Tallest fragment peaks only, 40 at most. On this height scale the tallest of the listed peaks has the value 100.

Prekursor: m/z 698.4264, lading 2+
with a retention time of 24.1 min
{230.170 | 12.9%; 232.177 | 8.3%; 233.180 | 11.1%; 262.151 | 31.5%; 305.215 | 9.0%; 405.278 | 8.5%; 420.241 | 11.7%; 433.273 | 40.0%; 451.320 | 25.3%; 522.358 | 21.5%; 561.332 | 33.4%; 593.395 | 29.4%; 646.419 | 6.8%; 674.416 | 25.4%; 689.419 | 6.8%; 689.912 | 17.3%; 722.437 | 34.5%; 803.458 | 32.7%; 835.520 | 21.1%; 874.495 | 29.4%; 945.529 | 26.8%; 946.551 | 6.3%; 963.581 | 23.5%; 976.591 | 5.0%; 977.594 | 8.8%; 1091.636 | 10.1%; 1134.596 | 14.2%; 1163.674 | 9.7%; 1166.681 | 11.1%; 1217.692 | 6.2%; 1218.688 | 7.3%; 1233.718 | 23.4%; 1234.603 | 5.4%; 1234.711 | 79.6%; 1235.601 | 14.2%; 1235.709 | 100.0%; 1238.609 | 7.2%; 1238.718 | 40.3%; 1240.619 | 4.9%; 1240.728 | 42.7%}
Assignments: 305.22 (intact tag), 405.28 (a1), 433.27 (b1), 451.32 (y1), 522.36 (y2), 561.33 (b2), 593.40 (y3), 646.42 (a3), 674.42 (b3), 689.42 (prec-H2O²⁺), 689.91 (prec-NH3²⁺), 722.44 (y4), 803.46 (b4), 835.52 (y5), 874.50 (b5), 945.53 (b6), 946.55 (y6-NH3), 963.58 (y6)
Candidate sequences:
1) (tmtpro)-QQIEAAK(tmtpro) (0.99)
Formula: C49[13C]14H108N12[15N]4O18 | Calculated mass: 1394.8379 Da | Mass error: +0.3 ppm | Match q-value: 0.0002 | Protein's organism: Mus musculus | Residues whose order the peaks leave open: none

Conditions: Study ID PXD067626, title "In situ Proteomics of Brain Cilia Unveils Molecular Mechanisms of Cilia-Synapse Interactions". Sample: Mus musculus. Experimental condition: extract: streptavidin-enriched biotinylated proteins; fraction: fraction 5. Enzymatic digestion was performed using trypsin. Fragmentation used: HCD.